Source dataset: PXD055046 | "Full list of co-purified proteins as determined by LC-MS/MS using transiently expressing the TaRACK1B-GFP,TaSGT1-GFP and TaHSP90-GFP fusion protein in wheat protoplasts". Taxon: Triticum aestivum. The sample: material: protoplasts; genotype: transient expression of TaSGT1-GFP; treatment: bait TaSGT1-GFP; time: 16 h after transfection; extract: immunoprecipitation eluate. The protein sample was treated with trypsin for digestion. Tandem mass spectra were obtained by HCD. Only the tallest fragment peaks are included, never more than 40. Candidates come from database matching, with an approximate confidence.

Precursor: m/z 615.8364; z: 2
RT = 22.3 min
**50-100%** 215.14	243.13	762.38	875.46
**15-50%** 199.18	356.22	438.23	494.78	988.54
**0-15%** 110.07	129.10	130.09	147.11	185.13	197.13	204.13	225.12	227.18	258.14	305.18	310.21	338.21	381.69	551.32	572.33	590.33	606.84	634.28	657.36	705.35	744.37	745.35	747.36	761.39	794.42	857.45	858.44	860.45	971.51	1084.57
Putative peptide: ELIIGDRETGK
Reliability: firm, 99%
Calculated mass: 1229.6616 Da
Error: -2.7 ppm
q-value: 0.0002
Order taken from the database: R7-E8
Labelled peaks: 875.46 y8, 762.38 y7, 243.13 b2, 215.14 a2, 988.54 y9, 494.78 y9^2+, 356.22 b3, 199.18 int LI-28, 438.23 y8^2+, 225.12 b2-18, 129.10 y1-18, 590.33 y5, 147.11 y1, 606.84 prec-18^2+, 744.37 y7-18, 130.09 y1-17, 204.13 y2, 745.35 y7-17, 858.44 y8-17, 857.45 y8-18, 338.21 b3-18, 227.18 int LI, 305.18 y3, 705.35 y6, 1084.57 b10, 381.69 y7^2+, 971.51 y9-17, 551.32 y10^2+